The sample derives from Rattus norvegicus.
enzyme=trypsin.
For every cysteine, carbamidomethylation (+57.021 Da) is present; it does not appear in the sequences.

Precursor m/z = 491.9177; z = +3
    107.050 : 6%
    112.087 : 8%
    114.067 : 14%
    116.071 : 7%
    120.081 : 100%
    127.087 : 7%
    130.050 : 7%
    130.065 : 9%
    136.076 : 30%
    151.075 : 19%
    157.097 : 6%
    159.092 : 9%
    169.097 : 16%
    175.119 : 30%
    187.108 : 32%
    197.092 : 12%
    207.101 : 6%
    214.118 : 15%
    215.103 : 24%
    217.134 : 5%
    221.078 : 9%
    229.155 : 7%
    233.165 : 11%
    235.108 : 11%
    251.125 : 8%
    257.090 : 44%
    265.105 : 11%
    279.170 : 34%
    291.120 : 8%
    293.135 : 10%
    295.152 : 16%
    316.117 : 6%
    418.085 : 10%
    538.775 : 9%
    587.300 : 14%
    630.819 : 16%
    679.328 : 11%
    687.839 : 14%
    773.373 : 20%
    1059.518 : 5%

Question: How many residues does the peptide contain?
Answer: 11 residues in total.

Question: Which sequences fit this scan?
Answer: VNSPFRPWWER
Assignment confidence: high, 99%

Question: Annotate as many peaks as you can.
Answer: immonium R-17 at 112.087, immonium F at 120.081, immonium W at 159.092, y1 at 175.119, b2-17 at 197.092, b2 at 214.118, y7^2+ at 538.775, y8^2+ at 587.300, y9^2+ at 630.819, y10-17^2+ at 679.328, y10^2+ at 687.839, y5 at 773.373, y7-17 at 1059.518

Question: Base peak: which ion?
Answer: The ion immonium F gives the peak at m/z 120.081; it corresponds to the immonium ion of phenylalanine.

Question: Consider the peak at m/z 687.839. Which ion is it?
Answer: What appears at m/z 687.839 is y10^2+, namely the last 10 residues (NSPFRPWWER), charge 2+.

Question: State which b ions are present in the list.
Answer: b2.